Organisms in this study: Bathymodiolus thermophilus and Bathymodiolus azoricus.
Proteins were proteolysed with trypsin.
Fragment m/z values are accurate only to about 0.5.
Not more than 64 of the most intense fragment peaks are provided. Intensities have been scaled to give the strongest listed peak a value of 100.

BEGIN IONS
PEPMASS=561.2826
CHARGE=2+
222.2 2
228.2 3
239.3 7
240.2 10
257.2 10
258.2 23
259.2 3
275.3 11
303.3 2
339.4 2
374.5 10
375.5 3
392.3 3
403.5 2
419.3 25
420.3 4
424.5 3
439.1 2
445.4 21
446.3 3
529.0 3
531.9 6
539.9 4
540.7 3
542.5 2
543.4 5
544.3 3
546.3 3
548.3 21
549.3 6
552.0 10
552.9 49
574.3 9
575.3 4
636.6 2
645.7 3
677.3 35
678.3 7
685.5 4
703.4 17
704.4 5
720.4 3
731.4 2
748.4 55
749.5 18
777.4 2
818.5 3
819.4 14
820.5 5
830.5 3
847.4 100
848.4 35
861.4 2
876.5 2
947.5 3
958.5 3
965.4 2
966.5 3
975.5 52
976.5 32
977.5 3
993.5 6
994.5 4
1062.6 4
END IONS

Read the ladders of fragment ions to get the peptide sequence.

The precursor sits at m/z 561.2826 with charge 2+, so the neutral mass is 1120.551 Da.

y-ion series, C-terminus onward, starting at 19.018 (water plus a proton):
y2 275.3: +256.3 = tentatively K/Q + K/Q
y4 445.4: +170.1 = a gap that fits A + V, or G + L/I (order open)
y5 574.3: +128.9 = E
y6 703.4: +129.1 = E
y7 818.5: +115.1 = D
y8 965.4: +146.9 = F
Last y ion to whole peptide (MH+): 156.2 = R

b ladder, starting at 1.007 for a proton, read from the N-terminus:
b? 419.3: +418.3 = a gap, left open
b? 548.3: +129.0 = E
b? 677.3: +129.0 = E
b? 748.4: +71.1 = A
b? 847.4: +99.0 = V
b? 975.5: +128.1 = K/Q
The gap from the last b ion to the whole peptide (MH+, less water) is 128.0, which corresponds to K/Q

Record: peptide RFDEEAVQK, matched; mass 1120.551 Da, calculated. The steps do not tell K from Q, so the letters chosen there are not shown by the ladders.

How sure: very high, 99%
What each peak is:
b7 847.4
b6 748.4
b8 975.5
b5 677.3
b7 13C 848.4
b8 13C 976.5
b3 419.3
y2-NH3 258.2
b4 548.3
y4 445.4
b6 13C 749.5
y6 703.4
a7 819.4
y2 275.3
y2-H2O 257.2
y5 574.3
b5 13C 678.3
b4 13C 549.3
y6 13C 704.4
b3 13C 420.3
y5 13C 575.3
y4 13C 446.3
a6 720.4
b8-NH3 958.5
y7 818.5
b7-NH3 830.5
b6-NH3 731.4
y8 965.4